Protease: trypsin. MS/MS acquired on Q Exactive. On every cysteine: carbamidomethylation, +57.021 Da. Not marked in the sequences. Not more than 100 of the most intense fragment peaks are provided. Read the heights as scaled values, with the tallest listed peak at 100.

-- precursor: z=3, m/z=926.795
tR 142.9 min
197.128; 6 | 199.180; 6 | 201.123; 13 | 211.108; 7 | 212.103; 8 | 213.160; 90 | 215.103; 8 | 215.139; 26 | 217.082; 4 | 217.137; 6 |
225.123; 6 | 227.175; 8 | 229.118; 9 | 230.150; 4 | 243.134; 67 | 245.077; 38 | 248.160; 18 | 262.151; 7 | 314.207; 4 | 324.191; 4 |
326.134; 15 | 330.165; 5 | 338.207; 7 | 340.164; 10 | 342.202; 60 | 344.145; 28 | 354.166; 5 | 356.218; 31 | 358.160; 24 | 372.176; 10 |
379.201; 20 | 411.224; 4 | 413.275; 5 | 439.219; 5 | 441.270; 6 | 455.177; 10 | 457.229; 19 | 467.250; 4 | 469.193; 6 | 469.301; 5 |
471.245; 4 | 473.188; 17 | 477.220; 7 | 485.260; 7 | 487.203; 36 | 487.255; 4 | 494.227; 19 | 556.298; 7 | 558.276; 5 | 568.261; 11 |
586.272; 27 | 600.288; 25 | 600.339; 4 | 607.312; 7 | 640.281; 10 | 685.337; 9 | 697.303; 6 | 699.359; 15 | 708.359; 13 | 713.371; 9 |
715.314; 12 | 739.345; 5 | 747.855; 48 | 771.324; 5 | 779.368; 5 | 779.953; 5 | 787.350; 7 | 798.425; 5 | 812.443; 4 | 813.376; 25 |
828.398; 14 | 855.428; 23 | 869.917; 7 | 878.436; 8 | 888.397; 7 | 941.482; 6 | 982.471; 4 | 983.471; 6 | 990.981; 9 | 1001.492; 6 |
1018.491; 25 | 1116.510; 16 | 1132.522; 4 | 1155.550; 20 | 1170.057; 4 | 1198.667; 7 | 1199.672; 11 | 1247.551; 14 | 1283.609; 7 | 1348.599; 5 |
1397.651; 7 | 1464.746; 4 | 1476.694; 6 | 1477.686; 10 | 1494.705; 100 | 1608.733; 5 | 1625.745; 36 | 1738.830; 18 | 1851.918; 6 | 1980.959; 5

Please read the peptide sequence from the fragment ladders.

Converting the precursor at m/z 926.795 (3+) to neutral mass gives 2777.363 Da.

From the C-terminus, the y series, with water plus one proton (19.018) as its origin:
y2 248.160: +229.142 = a gap that could be K + T
y3 379.201: +131.041 = M
y4 494.227: +115.026 = D
y5 607.312: +113.085 = L/I
y6 708.359: +101.047 = T
y7 855.428: +147.069 = F
y8 1018.491: +163.063 = Y
y9 1155.550: +137.059 = H
y10 1283.609: +128.059 = Q
y11 1397.651: +114.042 = N
y12 1494.705: +97.054 = P
y13 1625.745: +131.040 = M
y14 1738.830: +113.085 = L/I
y15 1851.918: +113.088 = L/I
y16 1980.959: +129.041 = E
MH+ exceeds the last y ion by 797.41, corresponding to unidentified residues

b series (read from the N-terminus; start 1.007, a proton):
b2 213.160: +212.153 = a gap that could be L/I + V
b3 342.202: +129.042 = E
b4 441.270: +99.068 = V
b5 556.298: +115.028 = D
b6 685.337: +129.039 = E
b7 798.425: +113.088 = L/I

From these steps alone: (212.153 Da)EVDELELLMPNQHYFTLDM(229.142 Da). L is written for L/I.

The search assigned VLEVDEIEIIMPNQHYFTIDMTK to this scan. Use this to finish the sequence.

- VL: calculated 212.152, observed 212.153
- TK: calculated 229.143, observed 229.142
Its calculated mass is 2777.366 Da, and the precursor gives 2777.363.

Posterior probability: 99%
Assigned peaks: 1494.705 -> y12; 213.160 -> b2; 243.134 -> internal LE; 342.202 -> b3; 747.855 -> y12^2+; 245.077 -> internal DE; 487.203 -> internal DEIE; 1625.745 -> y13; 356.218 -> internal IEI; 344.145 -> internal EVD; 215.139 -> internal TI; 813.376 -> y13^2+; 1018.491 -> y8; 358.160 -> internal DEI; 855.428 -> y7; 379.201 -> y3; 1155.550 -> y9; 457.229 -> internal LEVD; 494.227 -> y4; 1738.830 -> y14; 248.160 -> y2; 473.188 -> internal EVDE; 326.134 -> internal EVD-18; 708.359 -> y6; 201.123 -> internal EV-28; 372.176 -> internal EIE; 640.281 -> internal PNQHY; 1477.686 -> y12-17; 340.164 -> internal PNQ; 685.337 -> b6; 229.118 -> internal EV; 990.981 -> y16^2+; 215.103 -> internal VD; 212.103 -> internal PN; 227.175 -> internal II; 477.220 -> internal PNQH; 869.917 -> y14^2+; 1397.651 -> y11; 556.298 -> b5; 787.350 -> internal PNQHYF; 485.260 -> internal EIEI; 211.108 -> internal EV-18; 607.312 -> y5; 338.207 -> internal IEI-18; 1283.609 -> y10; 1476.694 -> y12-18; 197.128 -> internal TI-18; 199.180 -> internal II-28; 225.123 -> internal LE-18; 441.270 -> b4; 1851.918 -> y15; 354.166 -> internal EIE-18; 413.275 -> a4; 1980.959 -> y16; 469.301 -> internal IEII; 798.425 -> b7; 739.345 -> y12-17^2+; 330.165 -> internal TID; 487.255 -> internal EIIM; 217.082 -> internal DE-28; 982.471 -> y16-17^2+; 314.207 -> a3; 324.191 -> b3-18; 230.150 -> y2-18